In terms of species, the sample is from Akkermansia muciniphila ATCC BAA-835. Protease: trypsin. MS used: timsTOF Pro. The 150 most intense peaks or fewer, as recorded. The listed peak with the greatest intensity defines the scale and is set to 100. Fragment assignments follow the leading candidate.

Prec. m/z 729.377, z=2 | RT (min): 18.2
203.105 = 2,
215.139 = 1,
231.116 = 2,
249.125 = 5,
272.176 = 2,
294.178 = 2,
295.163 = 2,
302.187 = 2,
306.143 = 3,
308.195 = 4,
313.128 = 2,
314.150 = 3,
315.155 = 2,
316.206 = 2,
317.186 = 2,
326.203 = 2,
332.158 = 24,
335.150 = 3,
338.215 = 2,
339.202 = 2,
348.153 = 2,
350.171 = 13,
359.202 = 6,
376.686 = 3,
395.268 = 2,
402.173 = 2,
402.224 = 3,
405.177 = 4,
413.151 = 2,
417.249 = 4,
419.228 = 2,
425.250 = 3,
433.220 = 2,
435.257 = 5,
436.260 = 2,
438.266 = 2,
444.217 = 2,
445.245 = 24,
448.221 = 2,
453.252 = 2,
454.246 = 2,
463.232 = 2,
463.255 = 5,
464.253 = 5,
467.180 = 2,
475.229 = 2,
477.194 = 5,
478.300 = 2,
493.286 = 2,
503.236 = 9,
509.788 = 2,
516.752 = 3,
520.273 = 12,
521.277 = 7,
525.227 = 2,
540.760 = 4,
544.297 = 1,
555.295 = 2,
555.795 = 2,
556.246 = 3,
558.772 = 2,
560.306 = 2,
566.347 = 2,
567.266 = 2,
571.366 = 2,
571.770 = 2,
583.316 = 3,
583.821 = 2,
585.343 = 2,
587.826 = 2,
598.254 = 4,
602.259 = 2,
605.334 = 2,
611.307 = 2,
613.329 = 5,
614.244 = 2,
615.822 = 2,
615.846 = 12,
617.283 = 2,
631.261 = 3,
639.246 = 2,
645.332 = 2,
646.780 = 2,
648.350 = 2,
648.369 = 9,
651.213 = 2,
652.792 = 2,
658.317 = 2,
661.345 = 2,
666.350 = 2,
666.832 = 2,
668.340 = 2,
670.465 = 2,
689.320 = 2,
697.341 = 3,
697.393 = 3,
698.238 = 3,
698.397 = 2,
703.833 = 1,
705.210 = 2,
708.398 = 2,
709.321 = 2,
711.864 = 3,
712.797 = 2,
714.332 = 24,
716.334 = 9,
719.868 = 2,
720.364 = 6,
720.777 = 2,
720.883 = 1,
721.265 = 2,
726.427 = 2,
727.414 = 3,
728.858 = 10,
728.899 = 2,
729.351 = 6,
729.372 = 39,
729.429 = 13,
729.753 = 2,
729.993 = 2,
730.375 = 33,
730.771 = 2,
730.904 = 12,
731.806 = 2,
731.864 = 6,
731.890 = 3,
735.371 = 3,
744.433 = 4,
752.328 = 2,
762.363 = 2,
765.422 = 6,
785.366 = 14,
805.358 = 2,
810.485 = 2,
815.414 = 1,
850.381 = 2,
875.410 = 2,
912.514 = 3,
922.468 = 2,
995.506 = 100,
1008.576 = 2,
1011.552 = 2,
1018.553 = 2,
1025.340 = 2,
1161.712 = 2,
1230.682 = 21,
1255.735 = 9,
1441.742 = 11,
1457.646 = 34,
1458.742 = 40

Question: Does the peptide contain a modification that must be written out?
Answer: Yes, record carbamidomethylation on C12.

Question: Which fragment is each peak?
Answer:
m/z 335.150: y2+ +C[Carbamidomethyl]R
m/z 503.236: y4+ +PA
m/z 617.283: y5+ +N
m/z 714.332: y6+ +P
m/z 785.366: y7+ +A
m/z 995.506: y9+ +PL
m/z 249.125: b2+ +FT
m/z 350.171: b3+ +T
m/z 463.255: b4+ +I
m/z 560.306: b5+ +P
m/z 744.433: b7+ +LA
m/z 231.116: b2-H2O+
m/z 332.158: b3-H2O+
m/z 445.245: b4-H2O+
m/z 726.427: b7-H2O+
m/z 435.257: a4+
m/z 720.364: p-H2O++
m/z 395.268: int IPLA
m/z 436.260: a4+ 13C

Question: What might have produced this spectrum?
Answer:
1. FTTIPLAPNPAC[Carbamidomethyl]R | near certain, 99%
Likely also present: FEAEATLGPLASPR, charge 2, m/z 729.88; its peaks: b3+ 348.153, y3+ 359.202, b4+ 477.194, y7+ 697.393, b7+ 762.363, y8+ 810.485